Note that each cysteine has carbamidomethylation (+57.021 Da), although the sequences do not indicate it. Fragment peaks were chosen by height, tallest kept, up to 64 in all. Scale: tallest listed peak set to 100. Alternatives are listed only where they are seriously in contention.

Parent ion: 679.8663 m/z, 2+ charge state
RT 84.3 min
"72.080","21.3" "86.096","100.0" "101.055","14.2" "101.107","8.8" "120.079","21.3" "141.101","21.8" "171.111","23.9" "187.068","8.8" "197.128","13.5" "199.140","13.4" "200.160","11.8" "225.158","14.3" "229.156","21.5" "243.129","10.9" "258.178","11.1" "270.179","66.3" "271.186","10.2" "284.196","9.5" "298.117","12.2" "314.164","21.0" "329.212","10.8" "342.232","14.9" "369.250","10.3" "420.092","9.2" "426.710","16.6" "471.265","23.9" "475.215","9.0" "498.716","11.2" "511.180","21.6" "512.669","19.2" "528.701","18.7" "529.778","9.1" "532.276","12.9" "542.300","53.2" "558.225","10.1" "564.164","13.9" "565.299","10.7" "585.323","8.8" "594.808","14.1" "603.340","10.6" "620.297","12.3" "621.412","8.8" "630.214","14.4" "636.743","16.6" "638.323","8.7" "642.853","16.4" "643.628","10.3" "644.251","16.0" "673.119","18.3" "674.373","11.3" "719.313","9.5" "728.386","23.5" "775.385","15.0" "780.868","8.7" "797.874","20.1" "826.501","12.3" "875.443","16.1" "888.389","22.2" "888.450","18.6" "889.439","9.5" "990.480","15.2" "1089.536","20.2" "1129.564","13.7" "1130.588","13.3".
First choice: GLVVDFWAPQAR
Est. probability: 0.99
Modified residues: none; Elemental formula: C64H95N17O16; Calculated mass: 1357.7143 Da; Mass error: +2.8 ppm; Matched intensity: 39%; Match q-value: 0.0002; Protein match: Glycosyltransferase (L484_018527, W9S3Q8); Precursor neutral mass: 1357.718 Da
Annotation:
- 72.08: imm. V
- 86.10: imm. L/I
- 120.08: imm. F
- 171.11: b2
- 270.18: b3
- 369.25: b4
- 471.27: y4
- 542.30: y5
- 594.81: y10^2
- 728.39: y6
- 875.44: y7
- 888.45: b8
- 990.48: y8
- 1089.54: y9

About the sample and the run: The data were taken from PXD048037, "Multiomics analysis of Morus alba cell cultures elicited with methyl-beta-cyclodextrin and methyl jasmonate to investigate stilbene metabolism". Sample: Morus alba. Sample conditions: material: suspension culture cells; extract: total protein, phenol extraction, tryptic digest. The enzyme used for digestion was trypsin. Note that the data were acquired on 6550 iFunnel Q-TOF LC/MS with CID fragmentation.